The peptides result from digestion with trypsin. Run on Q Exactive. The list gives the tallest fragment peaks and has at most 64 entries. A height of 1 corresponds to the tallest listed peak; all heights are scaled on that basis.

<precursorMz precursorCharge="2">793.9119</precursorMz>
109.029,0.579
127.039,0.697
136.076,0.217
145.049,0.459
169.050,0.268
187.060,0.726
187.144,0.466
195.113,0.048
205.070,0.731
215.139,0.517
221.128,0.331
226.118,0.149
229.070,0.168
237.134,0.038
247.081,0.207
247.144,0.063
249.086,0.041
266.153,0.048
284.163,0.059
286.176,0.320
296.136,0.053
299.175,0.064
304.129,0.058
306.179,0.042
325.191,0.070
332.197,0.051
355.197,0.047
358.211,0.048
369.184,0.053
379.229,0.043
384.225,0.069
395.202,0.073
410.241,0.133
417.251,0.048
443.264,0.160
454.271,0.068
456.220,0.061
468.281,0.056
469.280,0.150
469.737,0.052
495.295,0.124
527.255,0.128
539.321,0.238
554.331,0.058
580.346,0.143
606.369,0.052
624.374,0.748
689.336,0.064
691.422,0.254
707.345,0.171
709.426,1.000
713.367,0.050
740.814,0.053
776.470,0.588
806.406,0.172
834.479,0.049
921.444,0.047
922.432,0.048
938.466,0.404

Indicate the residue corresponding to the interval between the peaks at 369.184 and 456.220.
Peak-to-peak difference 87.036; matches serine (S), residue mass 87.032.

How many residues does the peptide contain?
Its length is 15 residues.

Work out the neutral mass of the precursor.
That works out to 1585.809 Da: (m/z − 1.00728) × 2.

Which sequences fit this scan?
TLAYSLPQSVASHVN
Confidence: near certain
Lower-ranked matches: none

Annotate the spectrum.
369.184 y3, 456.220 y4, 527.255 y5, 938.466 y9, 469.737 y9++, 215.139 b2, 286.176 b3, 921.444 y9-NH3, 187.144 a2, 136.076 imm. Y

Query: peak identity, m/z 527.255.
Ion y5 is the peak at m/z 527.255: the last 5 residues (ASHVN), charge 1+.

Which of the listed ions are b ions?
b2 and b3.